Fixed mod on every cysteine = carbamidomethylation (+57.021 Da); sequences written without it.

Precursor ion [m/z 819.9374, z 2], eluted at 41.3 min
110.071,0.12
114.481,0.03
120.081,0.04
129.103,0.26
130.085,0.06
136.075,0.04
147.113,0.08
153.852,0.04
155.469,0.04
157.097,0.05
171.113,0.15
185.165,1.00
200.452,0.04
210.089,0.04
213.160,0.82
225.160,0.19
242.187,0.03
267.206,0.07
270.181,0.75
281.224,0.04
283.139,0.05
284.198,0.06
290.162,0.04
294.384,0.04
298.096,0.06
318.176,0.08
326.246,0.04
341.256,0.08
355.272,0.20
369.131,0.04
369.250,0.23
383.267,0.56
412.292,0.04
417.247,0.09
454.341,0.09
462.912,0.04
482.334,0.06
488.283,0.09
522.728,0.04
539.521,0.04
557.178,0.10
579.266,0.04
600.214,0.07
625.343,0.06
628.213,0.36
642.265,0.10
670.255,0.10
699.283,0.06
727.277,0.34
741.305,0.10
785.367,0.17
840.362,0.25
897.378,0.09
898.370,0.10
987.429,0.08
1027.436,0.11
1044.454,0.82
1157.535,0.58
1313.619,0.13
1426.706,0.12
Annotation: y1 at 147.113; y3 at 318.176; y4 at 417.247; y5 at 488.283; y6 at 625.343; y7 at 785.367; y9 at 987.429; y10 at 1044.454; y10(2+) at 522.728; y11 at 1157.535; y11(2+) at 579.266; y13 at 1313.619; y14 at 1426.706; b2 at 213.160; b3 at 326.246; b4 at 383.267; b5 at 482.334; y1-H2O at 129.103; y1-NH3 at 130.085; y10-NH3 at 1027.436; a2 at 185.165; a4 at 355.272; a5 at 454.341; internal-GV at 157.097; internal-LG at 171.113; internal-VLG at 270.181; internal-CH at 298.096; internal-CHA at 369.131; internal-VLGV at 369.250; imm H at 110.071
Top hit: LVLGVIGSDCHAVGNK, 99%
Molecular formula: C70H119N21O22S
Calculated monoisotopic mass: 1637.8559 Da
Precursor error: +2.6 ppm
Cleavages seen: 12 of 15
From protein: Glutamate mutase sigma subunit (glmS, S6A8B9)
Location: 7-22
Measured neutral mass: 1637.860 Da

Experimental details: Sample details: organism: Treponema pedis; material: cell pellet. Protease: trypsin. Recorded on Q Exactive.